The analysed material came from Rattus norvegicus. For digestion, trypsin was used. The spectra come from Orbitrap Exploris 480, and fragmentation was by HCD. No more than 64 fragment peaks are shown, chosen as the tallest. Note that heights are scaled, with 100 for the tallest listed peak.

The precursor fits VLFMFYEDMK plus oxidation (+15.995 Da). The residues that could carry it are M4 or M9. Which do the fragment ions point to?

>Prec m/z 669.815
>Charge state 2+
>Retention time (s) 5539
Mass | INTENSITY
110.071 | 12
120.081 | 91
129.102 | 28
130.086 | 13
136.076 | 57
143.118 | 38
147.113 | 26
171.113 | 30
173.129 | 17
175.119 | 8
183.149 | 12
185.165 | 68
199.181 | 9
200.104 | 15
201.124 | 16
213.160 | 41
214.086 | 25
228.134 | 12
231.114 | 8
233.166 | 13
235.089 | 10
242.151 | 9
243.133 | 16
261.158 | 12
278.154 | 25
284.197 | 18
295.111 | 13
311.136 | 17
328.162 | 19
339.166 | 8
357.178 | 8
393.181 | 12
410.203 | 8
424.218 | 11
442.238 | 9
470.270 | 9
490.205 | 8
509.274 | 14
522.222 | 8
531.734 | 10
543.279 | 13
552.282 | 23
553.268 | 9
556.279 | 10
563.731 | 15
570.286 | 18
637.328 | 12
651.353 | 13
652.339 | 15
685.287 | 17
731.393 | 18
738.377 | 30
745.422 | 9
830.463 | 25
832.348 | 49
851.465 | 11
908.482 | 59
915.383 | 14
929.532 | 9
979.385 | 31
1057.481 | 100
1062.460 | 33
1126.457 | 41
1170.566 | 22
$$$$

M4 carries the modification: VLFM(+15.99)FYEDMK. Modification at M4 explains y2 at 278.154, y5 at 685.287 and y6 at 832.348; modification at M9 does not.

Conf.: probable
Peaks accounted for:
120.081	Imm-F
129.102	y1-H2O
130.086	y1-NH3
136.076	Imm-Y
147.113	y1
185.165	a2
213.160	b2
278.154	y2
393.181	y3
522.222	y4
531.734	y8-CH4SO++
563.731	y8++
685.287	y5
832.348	y6
979.385	y7
1062.460	y8-CH4SO
1126.457	y8